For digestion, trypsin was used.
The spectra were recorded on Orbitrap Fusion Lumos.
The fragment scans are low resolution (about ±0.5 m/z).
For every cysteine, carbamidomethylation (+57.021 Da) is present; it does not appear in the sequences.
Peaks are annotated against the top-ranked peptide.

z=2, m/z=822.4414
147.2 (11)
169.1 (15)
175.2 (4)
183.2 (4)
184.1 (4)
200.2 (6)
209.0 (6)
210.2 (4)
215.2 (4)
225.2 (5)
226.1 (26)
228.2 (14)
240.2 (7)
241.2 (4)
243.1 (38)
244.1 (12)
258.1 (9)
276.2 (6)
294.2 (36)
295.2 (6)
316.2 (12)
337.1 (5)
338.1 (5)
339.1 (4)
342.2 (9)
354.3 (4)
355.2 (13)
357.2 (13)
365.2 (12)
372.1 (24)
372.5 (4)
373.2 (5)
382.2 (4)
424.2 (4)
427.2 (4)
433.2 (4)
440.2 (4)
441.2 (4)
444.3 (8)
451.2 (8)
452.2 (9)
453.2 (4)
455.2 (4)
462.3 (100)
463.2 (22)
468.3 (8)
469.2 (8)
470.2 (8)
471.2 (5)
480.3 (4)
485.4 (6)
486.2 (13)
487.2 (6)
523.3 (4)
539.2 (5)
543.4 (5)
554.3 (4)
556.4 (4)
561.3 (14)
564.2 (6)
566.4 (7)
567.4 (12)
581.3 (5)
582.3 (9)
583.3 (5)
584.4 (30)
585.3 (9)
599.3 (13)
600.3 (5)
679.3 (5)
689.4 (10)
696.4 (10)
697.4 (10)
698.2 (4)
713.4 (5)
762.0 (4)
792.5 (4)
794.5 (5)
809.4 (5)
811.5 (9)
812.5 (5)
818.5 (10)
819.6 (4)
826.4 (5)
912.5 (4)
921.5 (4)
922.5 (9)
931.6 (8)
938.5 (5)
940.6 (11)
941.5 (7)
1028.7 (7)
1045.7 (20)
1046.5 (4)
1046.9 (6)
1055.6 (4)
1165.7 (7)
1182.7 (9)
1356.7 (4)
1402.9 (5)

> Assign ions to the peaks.
147.2  y1 +K
294.2  y2 +F
365.2  y3 +A
462.3  y4 +P
561.3  y5 +V
689.4  y6 +K
818.5  y7 +E
931.6  y8 +L
1045.7  y9 +N
243.1  b2 +NQ
372.1  b3 +E
486.2  b4 +N
599.3  b5 +I
713.4  b6 +N
826.4  b7 +L
1182.7  b10 +EKV
276.2  y2-H2O
444.3  y4-H2O
543.4  y5-H2O
1028.7  y9-NH3
225.2  b2-H2O
226.1  b2-NH3
354.3  b3-H2O
355.2  b3-NH3
468.3  b4-H2O
581.3  b5-H2O
582.3  b5-NH3
696.4  b6-NH3
809.4  b7-NH3
938.5  b8-NH3
1165.7  b10-NH3
215.2  a2
463.2  y4 iso1
600.3  b5 iso1
819.6  y7 iso1
1046.5  y9 iso1

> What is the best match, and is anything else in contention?
1) NQENINLEKVPAFK (almost certain)

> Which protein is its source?
30S ribosomal protein S15 (CHLRE_06g264300v5, A8HWZ8), residues 38 to 51.

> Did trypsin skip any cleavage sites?
1 in total, after K9.

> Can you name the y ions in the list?
y1, y2, y3, y4, y5, y6, y7, y8 and y9.

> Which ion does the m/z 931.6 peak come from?
m/z 931.6, ion y8, the last 8 residues (LEKVPAFK), charge 1+.